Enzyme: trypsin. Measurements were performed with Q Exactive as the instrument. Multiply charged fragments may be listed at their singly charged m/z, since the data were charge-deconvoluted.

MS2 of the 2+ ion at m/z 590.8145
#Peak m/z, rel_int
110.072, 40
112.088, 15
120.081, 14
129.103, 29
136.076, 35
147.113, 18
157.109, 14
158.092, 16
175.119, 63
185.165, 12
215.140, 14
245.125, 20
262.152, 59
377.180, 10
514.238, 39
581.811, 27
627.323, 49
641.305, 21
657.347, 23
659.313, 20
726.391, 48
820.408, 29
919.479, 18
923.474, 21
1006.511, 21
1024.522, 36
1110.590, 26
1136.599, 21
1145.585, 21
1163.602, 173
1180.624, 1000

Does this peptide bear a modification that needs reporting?
None.

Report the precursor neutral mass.
Evaluating 2 × (m/z − 1.00728) gives 1179.614 Da.

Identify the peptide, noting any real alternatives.
1) RTWNVYVSR (99%)

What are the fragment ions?
* 175.119 = y1
* 262.152 = y2
* 923.474 = y7
* 1024.522 = y8
* 657.347 = b5
* 820.408 = b6
* 919.479 = b7
* 1006.511 = b8
* 157.109 = y1-H2O
* 158.092 = y1-NH3
* 245.125 = y2-NH3
* 581.811 = precursor-H2O++
* 1180.624 = precursor
* 112.088 = imm R-NH3
* 136.076 = imm Y

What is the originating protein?
Histone H2B (Tb10.406.0390, Q389S5), residues 24 to 32 (other genes whose proteins hold it: 1).

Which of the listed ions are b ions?
b5, b6, b7 and b8.